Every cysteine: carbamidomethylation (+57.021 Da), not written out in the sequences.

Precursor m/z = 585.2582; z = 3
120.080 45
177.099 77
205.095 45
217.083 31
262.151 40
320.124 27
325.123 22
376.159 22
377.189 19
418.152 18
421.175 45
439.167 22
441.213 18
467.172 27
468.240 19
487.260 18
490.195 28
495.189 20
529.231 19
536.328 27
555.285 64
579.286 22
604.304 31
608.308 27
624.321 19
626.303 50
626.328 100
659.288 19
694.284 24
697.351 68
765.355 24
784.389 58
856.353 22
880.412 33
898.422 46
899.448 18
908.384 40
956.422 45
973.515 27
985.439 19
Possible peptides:
- GFDTSSSSSNSAASSSFK (0.99)
Mods: none; Elemental formula: C71H108N20O32; Mass error: +5.1 ppm; Share of listed intensity explained: 51%; Protein's organism: Homo sapiens; Observed mass: 1752.753 Da; Residues whose order the peaks leave open: G1-F2, S15-K18
Ions assigned: 468.240: y4, 555.285: y5 +S, 626.303: y6 +A, 697.351: y7 +A, 784.389: y8 +S, 898.422: y9 +N, 985.439: y10 +S, 205.095: b2 +GF, 320.124: b3 +D, 421.175: b4 +T, 608.308: y6-H2O, 880.412: y9-H2O, 490.195: b5-H2O, 177.099: a2, 217.083: internal DT, 120.080: imm. F

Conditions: Species sampled: Homo sapiens. Peptides were produced with trypsin as the protease. MS instrument: TripleTOF 5600.